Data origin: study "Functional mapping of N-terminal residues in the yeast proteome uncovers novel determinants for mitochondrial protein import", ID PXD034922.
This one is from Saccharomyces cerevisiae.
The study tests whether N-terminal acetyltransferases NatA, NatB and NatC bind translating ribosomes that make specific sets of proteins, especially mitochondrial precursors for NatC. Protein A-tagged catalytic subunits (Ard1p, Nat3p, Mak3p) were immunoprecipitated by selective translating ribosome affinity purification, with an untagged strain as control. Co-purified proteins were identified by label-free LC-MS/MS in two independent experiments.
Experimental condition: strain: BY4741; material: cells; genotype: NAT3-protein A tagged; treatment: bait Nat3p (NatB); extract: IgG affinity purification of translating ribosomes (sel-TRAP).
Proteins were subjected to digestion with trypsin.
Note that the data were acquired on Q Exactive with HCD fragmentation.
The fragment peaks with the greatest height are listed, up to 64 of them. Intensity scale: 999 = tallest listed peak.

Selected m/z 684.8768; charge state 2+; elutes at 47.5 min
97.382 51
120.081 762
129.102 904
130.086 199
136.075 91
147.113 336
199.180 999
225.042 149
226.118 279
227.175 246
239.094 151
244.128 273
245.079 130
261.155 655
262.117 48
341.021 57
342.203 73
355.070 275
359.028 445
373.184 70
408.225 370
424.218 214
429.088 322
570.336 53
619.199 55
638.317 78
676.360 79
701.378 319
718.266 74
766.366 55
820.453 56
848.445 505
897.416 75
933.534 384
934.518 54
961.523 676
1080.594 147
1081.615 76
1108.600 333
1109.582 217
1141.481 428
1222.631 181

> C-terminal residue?
Lysine (K)

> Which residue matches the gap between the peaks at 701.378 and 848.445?
The interval measures 147.067 and matches phenylalanine (F), residue mass 147.068.

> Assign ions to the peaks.
  129.102 y1-H2O
  120.081 immonium F
  961.523 b8
  261.155 y2
  848.445 b7
  933.534 a8
  408.225 y3
  147.113 y1
  1108.600 b9
  701.378 b6
  244.128 y2-NH3
  130.086 y1-NH3
  1222.631 b10
  676.360 precursor-NH3 2+
  820.453 a7
  570.336 b5
  262.117 internal FN

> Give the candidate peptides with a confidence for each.
RVINSMFIFNK (confidence 0.99)